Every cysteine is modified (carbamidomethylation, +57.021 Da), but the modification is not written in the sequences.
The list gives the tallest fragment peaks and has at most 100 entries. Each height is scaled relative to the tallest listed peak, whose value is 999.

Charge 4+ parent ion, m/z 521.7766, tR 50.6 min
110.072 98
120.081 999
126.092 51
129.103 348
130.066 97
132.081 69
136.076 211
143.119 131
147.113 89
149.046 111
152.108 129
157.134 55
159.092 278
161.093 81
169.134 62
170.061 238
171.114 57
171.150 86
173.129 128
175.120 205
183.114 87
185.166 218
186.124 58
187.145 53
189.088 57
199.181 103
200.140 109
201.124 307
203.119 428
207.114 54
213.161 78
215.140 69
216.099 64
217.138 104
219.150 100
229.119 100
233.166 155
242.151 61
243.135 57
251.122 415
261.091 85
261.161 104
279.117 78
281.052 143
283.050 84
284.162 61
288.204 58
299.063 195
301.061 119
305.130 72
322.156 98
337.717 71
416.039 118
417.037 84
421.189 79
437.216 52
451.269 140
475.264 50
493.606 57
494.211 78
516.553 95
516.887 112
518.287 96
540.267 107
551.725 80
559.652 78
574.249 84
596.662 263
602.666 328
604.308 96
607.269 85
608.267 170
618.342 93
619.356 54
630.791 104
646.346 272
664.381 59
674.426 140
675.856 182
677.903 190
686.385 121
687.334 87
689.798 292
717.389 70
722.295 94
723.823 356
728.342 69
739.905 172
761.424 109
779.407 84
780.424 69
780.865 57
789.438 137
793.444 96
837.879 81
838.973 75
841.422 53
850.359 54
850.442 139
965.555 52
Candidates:
  FMEVVKDSLGKGENVYLR | 99%
Modifications: none | Mass error: +0.0 ppm | Bonds covered: 13 of 17 | Observed mass: 2083.077 Da
Annotated peaks: 120.081 imm F, 136.076 imm Y, 175.120 y1, 251.122 a2, 279.117 b2, 288.204 y2, 451.269 y3, 493.606 y13+++, 518.287 y9++, 559.652 y15+++, 602.666 y16+++, 618.342 y11++, 646.346 b12++, 664.381 y5, 675.856 y12++, 739.905 y13++, 789.438 y14++, 838.973 y15++, 850.442 y7
Further peaks fit a co-eluting peptide: WYLDHQDWMDR, charge 3, m/z 522.23; its peaks: 421.189 y3, 607.269 y4, 722.295 y5, 850.359 y6

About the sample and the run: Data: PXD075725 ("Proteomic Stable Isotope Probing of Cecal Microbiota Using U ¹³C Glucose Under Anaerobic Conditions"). Sample details: organism: mouse cecal microbiota; treatment: 100% U-13C glucose labelling; medium: deoxygenated M9 medium with 0.3 g/L sodium thioglycolate; setting: anaerobic incubation. Enzyme used for proteolysis: trypsin. The peptide ions were fragmented by HCD; the mass spectrometer was Orbitrap Fusion Lumos.